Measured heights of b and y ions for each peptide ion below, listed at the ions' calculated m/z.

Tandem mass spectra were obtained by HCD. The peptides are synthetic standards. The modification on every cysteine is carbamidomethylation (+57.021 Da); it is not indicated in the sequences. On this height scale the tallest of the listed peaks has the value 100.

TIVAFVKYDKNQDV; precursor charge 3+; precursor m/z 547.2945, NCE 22
215.139 23 b2
314.207 3 b3
554.785 1 y9++
628.320 6 y10++
663.838 19 y11++
713.372 100 y12++
769.914 2 y13++
881.400 2 y7

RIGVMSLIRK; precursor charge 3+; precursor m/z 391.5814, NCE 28
147.113 12 y1
208.653 1 y3++
265.195 6 y4++
270.192 2 b2
279.165 1 b5++
303.214 6 y2
308.711 10 y5++
322.681 2 b6++
327.214 26 b3
374.231 9 y6++
416.298 38 y3
426.282 100 b4
513.816 2 b9++
529.382 23 y4
557.323 27 b5
616.414 80 y5
644.355 17 b6
747.455 13 y6
757.439 3 b7

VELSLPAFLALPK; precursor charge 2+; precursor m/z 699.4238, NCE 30
147.113 2 y1
229.118 62 b2
244.166 12 y2
342.202 12 b3
357.250 6 y3
428.287 5 y4
428.768 10 y8++
429.234 14 b4
485.310 3 y9++
541.371 3 y5
542.318 3 b5
585.368 7 y11++
688.439 3 y6
710.408 1 b7
759.476 4 y7
856.529 100 y8
969.613 11 y9
1056.645 24 y10
1169.729 21 y11
1298.772 2 y12

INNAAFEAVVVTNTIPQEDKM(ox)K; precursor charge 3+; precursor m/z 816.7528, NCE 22
147.113 3 y1
228.134 66 b2
342.177 31 b3
413.214 41 b4
446.216 10 y7++
484.251 22 b5
631.320 3 b6
660.827 7 y11++
710.361 9 y12++
759.895 14 y13++
809.429 19 y14++
844.948 22 y15++
891.424 38 y7
909.469 38 y16++
930.468 7 b9
983.004 78 y17++
1004.508 3 y8
1018.522 100 y18++
1029.536 5 b10
1054.041 33 y19++
1105.556 3 y9
1111.062 57 y20++
1168.084 17 y21++
1219.599 3 y10
1320.646 5 y11

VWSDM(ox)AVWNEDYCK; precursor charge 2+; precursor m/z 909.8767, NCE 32
147.113 9 y1
286.155 44 b2
307.143 47 y2
373.187 6 b3
470.207 34 y3
488.214 6 b4
585.234 34 y4
635.249 3 b5
706.286 13 b6
714.276 23 y5
805.355 5 b7
828.319 52 y6
1014.399 100 y7
1113.467 30 y8
1184.504 27 y9
1331.539 7 y10
1446.566 6 y11
1533.599 18 y12